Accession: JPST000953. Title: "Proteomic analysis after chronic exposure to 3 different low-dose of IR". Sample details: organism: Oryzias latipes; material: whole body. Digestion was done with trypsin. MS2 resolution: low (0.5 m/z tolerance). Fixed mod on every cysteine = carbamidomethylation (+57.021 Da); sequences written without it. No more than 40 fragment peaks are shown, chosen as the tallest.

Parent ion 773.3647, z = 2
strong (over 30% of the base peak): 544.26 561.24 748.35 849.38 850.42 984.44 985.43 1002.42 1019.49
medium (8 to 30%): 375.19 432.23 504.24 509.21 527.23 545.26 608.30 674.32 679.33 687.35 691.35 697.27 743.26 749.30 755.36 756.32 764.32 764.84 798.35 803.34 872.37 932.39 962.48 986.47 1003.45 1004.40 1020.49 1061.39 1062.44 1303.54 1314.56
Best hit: GDSGPP[+15.9949]GLTGFP[+15.9949]GAAGR 0.70
Ions assigned: b6-H2O at 509.21, b6 or y6-NH3 at 527.23, y6 at 544.26, y6 iso1 at 545.26, y7-NH3 at 674.32, b8-H2O at 679.33, y15++ at 687.35, y7 at 691.35, b8 at 697.27, y8 at 748.35, y8 iso1 at 749.30, precursor-H2O++ at 764.32, b9 at 798.35, y9 at 849.38, y9 iso1 at 850.42, y10 at 962.48, b11-H2O at 984.44, b11 at 1002.42, b11 iso1 at 1003.45, y11 at 1019.49, y11 iso1 at 1020.49, b15 at 1314.56